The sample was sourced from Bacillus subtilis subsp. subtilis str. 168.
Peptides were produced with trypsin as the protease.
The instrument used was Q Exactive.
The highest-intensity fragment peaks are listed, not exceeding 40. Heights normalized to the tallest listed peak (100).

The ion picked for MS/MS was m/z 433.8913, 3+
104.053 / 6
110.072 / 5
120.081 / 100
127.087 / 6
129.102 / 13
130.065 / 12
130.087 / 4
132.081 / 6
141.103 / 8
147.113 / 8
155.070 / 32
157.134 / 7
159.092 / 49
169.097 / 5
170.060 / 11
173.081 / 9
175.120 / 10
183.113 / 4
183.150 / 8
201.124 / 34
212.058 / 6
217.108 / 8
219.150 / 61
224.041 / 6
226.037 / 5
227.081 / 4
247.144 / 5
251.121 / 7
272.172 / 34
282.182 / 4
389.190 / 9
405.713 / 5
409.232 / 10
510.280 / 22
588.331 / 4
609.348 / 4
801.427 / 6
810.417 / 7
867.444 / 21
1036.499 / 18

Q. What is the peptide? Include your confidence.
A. FVWGSNVTHPR (very strong, 99%)

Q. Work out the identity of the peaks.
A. 110.07 [imm H], 120.08 [imm F], 159.09 [imm W], 175.12 [y1], 183.11 [internal-VT-H2O], 201.12 [internal-VT], 219.15 [a2], 247.14 [b2], 272.17 [y2], 405.71 [y7 2+], 409.23 [y3], 510.28 [y4], 609.35 [y5], 810.42 [y7], 867.44 [y8], 1036.50 [y9-NH3]